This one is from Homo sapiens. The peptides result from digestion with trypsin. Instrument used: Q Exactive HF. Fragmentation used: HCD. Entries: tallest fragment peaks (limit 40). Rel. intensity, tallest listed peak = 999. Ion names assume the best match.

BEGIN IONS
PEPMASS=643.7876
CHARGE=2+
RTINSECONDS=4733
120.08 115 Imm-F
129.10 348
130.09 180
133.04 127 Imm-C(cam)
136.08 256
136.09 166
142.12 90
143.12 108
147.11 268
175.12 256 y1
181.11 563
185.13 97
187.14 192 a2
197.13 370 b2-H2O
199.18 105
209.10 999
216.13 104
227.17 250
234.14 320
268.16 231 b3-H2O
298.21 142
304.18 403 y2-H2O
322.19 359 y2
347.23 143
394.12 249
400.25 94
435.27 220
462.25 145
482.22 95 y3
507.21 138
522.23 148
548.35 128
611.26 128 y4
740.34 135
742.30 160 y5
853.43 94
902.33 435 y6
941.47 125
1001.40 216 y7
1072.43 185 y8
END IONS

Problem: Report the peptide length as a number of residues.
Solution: A total of 10 residues.

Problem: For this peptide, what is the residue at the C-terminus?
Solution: Arginine, R.

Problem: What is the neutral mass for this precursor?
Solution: By the relation M = (m/z − 1.00728) × 2, M is 1285.561 Da.

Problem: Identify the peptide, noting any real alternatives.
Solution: LTAVC(+57.02)MEC(+57.02)FR
Estimated confidence: 99%
Other candidates: none
Probable second peptide in the scan: HALIIYDDLSK, 2+, precursor 644.35. Ions: 147.11 -> y1; 209.10 -> b2; 234.14 -> y2; 347.23 -> y3; 435.27 -> b4; 462.25 -> y4; 548.35 -> b5; 740.34 -> y6; 853.43 -> y7; 941.47 -> b8